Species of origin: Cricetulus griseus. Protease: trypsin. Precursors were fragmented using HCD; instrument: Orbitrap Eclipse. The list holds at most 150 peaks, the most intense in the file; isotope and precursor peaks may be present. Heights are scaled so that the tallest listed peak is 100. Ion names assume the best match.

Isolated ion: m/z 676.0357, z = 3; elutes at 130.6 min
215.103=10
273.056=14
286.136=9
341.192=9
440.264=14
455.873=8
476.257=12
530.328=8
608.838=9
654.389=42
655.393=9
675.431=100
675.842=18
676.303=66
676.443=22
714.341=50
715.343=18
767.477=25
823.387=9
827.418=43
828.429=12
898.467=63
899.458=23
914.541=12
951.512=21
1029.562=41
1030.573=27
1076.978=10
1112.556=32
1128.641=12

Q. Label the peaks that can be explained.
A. 341.192 [y3]; 440.264 [y4]; 654.389 [y6]; 767.477 [y7]; 914.541 [y8]; 1029.562 [y9]; 1128.641 [y10]; 714.341 [b6]; 827.418 [b7]; 898.467 [b8]; 1112.556 [b10]; 215.103 [int. VD]; 655.393 [y6 iso1]; 715.343 [b6 iso1]; 1030.573 [y9 iso1]

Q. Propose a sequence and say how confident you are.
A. RVDVEDLAVDFLTIVGHK
Est. probability: 0.99
Alternative assignments: n/a

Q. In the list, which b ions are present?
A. b6, b7, b8 and b10.

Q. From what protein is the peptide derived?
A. Selenocysteine lyase (Scly, A0A9J7FBW9), residues 261 to 278 (shared; other genes: 2).

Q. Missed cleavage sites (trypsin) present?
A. 1 skipped, after R1.

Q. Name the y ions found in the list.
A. y3, y4, y6, y7, y8, y9 and y10.